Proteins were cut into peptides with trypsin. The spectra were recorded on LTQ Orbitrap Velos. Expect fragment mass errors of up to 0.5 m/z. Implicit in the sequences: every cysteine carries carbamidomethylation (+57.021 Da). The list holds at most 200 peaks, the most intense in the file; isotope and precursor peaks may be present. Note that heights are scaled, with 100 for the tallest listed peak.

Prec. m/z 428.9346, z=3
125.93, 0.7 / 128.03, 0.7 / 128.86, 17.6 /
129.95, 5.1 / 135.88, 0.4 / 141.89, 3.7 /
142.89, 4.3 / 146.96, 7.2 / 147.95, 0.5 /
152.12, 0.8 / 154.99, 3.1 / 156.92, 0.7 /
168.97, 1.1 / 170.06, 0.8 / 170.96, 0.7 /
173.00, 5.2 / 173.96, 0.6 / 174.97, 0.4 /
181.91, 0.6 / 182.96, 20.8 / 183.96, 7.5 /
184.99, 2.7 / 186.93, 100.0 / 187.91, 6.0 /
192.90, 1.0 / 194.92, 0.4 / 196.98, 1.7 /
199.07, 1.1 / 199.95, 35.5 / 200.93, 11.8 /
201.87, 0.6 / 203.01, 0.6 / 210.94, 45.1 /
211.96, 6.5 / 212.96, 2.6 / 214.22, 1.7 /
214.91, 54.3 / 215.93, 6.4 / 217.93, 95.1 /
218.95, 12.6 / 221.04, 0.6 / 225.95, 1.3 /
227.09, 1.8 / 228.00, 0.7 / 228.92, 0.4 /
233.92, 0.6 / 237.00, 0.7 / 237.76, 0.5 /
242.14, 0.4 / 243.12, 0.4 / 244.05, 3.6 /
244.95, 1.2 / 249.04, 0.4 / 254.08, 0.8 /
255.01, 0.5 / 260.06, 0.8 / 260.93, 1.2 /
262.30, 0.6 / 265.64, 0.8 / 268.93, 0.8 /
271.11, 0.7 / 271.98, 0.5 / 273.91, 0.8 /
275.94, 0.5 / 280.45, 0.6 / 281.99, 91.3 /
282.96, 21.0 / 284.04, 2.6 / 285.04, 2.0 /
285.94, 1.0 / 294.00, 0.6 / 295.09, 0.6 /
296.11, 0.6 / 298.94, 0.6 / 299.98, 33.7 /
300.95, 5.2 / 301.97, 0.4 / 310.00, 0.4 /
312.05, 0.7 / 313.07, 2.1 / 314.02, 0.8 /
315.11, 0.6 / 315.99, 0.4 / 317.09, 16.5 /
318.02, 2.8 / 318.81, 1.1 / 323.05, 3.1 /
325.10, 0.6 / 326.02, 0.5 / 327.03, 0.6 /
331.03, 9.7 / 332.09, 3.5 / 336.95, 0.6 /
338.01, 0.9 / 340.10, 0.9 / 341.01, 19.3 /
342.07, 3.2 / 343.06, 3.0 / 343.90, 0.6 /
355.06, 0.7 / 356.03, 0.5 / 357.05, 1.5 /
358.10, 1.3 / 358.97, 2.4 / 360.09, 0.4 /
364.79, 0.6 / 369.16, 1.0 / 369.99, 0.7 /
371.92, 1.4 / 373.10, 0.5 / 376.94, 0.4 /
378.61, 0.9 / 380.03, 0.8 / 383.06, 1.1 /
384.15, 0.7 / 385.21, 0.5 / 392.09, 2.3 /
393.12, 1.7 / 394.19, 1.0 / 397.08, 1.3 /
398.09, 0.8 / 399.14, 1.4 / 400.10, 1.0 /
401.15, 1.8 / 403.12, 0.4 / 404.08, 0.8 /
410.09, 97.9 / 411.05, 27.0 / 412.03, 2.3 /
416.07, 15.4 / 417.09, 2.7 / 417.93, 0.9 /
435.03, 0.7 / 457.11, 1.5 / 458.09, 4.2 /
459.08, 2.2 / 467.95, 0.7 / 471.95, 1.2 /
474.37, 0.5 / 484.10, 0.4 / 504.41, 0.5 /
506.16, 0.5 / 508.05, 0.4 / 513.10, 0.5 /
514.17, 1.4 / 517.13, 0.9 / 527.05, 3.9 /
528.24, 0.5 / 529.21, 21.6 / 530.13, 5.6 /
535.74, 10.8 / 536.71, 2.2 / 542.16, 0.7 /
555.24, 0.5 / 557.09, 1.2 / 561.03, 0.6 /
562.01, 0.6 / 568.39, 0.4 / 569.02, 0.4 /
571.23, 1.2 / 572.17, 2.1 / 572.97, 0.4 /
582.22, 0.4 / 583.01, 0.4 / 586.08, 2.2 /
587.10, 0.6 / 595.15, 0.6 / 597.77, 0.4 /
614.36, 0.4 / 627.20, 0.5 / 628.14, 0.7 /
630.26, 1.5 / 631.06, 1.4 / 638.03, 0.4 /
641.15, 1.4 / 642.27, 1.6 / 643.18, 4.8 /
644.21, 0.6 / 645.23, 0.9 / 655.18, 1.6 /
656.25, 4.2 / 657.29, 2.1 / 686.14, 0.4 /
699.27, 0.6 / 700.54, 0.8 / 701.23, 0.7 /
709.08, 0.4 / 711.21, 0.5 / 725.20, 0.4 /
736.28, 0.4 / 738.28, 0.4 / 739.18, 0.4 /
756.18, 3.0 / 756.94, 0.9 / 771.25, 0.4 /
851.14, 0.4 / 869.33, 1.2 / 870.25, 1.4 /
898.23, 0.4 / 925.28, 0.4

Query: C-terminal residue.
That is lysine (K).

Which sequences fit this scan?
TIQDKGILVGIK, probability 99%

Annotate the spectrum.
m/z 146.96: y1
m/z 186.93: a2
m/z 214.91: b2
m/z 317.09: y3
m/z 416.07: y4
m/z 417.09: y4 M+1
m/z 458.09: b4
m/z 529.21: y5
m/z 530.13: y5 M+1
m/z 535.74: y10(2+)
m/z 643.18: b6
m/z 644.21: b6 M+1

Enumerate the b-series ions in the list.
b2, b4 and b6.

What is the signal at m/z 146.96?
You are looking at y1 at m/z 146.96, which corresponds to the last residue (K), charge 1+.